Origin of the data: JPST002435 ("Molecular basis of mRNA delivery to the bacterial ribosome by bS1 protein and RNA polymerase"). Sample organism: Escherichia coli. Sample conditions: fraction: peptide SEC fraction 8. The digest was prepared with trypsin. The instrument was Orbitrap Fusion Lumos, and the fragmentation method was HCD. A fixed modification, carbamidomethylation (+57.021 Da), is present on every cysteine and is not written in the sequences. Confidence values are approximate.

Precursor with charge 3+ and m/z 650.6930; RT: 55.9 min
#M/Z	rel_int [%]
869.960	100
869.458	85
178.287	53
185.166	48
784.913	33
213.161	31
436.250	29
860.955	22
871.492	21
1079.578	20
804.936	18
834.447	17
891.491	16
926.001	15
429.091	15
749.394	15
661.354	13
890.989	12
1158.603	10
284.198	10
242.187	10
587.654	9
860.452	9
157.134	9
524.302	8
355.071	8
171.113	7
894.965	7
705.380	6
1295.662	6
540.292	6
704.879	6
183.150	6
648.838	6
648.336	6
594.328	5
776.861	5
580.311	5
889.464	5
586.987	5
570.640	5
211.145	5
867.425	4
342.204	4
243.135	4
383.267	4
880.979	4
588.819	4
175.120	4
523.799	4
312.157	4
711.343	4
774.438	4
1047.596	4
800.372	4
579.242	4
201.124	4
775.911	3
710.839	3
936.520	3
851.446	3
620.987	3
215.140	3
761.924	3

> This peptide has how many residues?
Peptide length = 19 residues.

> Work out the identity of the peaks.
y7 = 661.354 | y8 +L = 774.438 | y9 +P = 871.492 | y9++ = 436.250 | y12 +SGE[+14.0157] = 1158.603 | y13 +H = 1295.662 | y13++ = 648.336 | y14++ +I = 704.879 | y16++ +SL = 804.936 | y17++ +E = 869.458 | y18++ +I = 926.001 | b2 +VI = 213.161 | b3 +E = 342.204 | b9 = 936.520 | b10 +E[+14.0157] = 1079.578 | b10++ = 540.292 | b11++ +P = 588.819 | y17-H2O++ = 860.452 | a2 = 185.166 | LG internal = 171.113 | PL-CO internal = 183.150 | SL internal = 201.124 | PL internal = 211.145 | IE-CO internal = 215.140 | IE internal = 243.135 | LGL internal = 284.198 | y13++ isotope = 648.838 | y14++ isotope = 705.380 | y17++ isotope = 869.960

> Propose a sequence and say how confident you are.
  VIESLIHSGE[+14.0157]PLGLEAGSK (90%)

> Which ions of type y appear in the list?
y7, y8, y9, y12, y13, y14, y16, y17 and y18.